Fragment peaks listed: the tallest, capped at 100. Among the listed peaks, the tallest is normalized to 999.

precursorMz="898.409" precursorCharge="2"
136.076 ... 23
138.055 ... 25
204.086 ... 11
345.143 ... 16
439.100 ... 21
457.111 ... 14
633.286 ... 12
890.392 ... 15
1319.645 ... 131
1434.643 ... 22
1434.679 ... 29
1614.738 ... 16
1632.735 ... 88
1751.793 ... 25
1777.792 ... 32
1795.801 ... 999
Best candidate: MTEDSQRNFRSVYY (probable, 90%)
PTMs: none
Formula: C77H114N22O26S
Theoretical neutral mass: 1794.7995 Da
Matched intensity: 84%
Protein: TBC1 domain family member 7 (TBC1D7, Q9P0N9)
Protein positions: 1-14
Organism: Homo sapiens
Measured neutral mass: 1794.803 Da
Matched peaks:
immonium Y: 136.076
y_2: 345.143
b_10^2+: 633.286
y_10: 1319.645
b_12-NH3: 1434.643
y_11: 1434.679
b_13: 1614.738
precursor: 1795.801

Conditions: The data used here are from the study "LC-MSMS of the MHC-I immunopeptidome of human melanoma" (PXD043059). Sample species: Homo sapiens. Experimental condition: extract: MHC class I immunoprecipitated peptides. No enzymatic digestion preceded the measurement of these peptides. The mass spectrometer was orbitrap.